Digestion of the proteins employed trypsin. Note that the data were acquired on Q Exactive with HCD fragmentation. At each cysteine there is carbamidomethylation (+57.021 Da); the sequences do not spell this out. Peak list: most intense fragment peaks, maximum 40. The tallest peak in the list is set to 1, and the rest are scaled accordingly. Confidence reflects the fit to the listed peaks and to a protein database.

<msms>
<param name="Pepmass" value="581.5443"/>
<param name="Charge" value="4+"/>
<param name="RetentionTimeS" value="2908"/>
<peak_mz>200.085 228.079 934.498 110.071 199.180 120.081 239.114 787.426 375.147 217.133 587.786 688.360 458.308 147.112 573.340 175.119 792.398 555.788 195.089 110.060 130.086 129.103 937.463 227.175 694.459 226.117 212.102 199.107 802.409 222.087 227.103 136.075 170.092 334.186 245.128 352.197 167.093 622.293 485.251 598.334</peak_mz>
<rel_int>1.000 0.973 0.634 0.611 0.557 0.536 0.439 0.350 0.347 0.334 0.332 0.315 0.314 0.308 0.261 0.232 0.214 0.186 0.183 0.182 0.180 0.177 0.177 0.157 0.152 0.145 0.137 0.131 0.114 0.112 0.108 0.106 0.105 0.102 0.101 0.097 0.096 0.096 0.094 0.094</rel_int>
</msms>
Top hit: ALDAHNIGIPFPQM(ox)DVHLYR, probability 90%
Elemental formula: C105H159N29O29S; Calculated monoisotopic mass: 2322.1579 Da; Backbone bonds with an ion: 4 of 19; Precursor neutral mass: 2322.148 Da
Ions assigned: 110.071 (Imm-H) | 120.081 (Imm-F) | 136.075 (Imm-Y) | 175.119 (y1) | 555.788 (y9-64(2+)) | 587.786 (y9(2+)) | 622.293 (b6) | 792.398 (b8)